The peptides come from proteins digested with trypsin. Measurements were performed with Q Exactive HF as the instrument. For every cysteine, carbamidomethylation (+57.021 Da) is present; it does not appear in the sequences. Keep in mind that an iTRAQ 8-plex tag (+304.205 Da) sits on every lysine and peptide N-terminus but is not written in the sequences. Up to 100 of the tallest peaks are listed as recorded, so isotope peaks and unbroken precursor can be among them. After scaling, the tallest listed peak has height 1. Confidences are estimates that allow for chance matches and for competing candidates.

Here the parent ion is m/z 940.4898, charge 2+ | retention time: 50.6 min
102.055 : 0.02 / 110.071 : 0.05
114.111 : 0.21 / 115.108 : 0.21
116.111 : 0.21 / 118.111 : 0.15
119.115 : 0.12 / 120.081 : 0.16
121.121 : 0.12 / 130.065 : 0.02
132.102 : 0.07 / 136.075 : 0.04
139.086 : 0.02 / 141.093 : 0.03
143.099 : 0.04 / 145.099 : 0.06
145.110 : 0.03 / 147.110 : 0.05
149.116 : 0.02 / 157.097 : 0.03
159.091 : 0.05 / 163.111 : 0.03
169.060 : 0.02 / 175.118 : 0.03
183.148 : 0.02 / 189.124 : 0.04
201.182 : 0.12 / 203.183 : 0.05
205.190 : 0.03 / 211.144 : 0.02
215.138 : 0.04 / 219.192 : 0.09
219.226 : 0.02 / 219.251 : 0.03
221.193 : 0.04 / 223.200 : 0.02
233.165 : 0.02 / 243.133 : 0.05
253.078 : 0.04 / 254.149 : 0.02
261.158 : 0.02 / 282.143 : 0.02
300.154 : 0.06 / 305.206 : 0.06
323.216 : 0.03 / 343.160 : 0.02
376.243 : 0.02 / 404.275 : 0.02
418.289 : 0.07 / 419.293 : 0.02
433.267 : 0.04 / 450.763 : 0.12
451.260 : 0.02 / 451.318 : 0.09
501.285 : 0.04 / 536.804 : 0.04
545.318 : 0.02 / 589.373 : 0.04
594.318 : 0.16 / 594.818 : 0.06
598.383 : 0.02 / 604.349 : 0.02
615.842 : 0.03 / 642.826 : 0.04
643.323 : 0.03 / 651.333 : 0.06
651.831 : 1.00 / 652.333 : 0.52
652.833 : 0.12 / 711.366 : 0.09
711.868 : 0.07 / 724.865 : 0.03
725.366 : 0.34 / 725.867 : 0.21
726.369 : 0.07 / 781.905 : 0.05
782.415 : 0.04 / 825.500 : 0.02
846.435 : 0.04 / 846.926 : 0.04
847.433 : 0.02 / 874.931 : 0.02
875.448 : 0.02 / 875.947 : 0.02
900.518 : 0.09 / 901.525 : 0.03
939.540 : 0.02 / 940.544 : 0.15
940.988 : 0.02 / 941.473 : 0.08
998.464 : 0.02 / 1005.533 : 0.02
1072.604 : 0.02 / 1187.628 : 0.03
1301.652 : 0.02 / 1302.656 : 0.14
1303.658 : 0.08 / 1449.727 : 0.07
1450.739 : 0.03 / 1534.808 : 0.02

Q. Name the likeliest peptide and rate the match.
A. QRPVDTADDFIEGL
Certainty: confident

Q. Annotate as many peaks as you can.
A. immonium E (102.055); tag reporter (114.111); tag reporter (115.108); tag reporter (116.111); tag reporter (118.111); tag reporter (119.115); tag reporter (121.121); y1 (132.102); y2 (189.124); int. IE-CO (215.138); int. FI-CO (233.165); int. IE (243.133); int. FI (261.158); y3-H2O (300.154); b1 (433.267); b7^2 (536.804); b2 (589.373); b8^2 (594.318); b8^2 iso1 (594.818); b9-H2O^2 (642.826); b9-H2O^2 iso1 (643.323); b9^2 (651.831); b9^2 iso1 (652.333); b9^2 iso2 (652.833); b10^2 (725.366); b10^2 iso1 (725.867); b10^2 iso2 (726.369); b11^2 (781.905); b12^2 (846.435); b13^2 (874.931); b5 (900.518); b5 iso1 (901.525); b7 (1072.604); b8 (1187.628); b9 (1302.656); b9 iso1 (1303.658); b10 (1449.727); b10 iso1 (1450.739)

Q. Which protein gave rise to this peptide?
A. Myosin essential light chain (C7M84_001377, A0A3R7N886), residues 74 to 87; number of other genes with the same peptide: 1.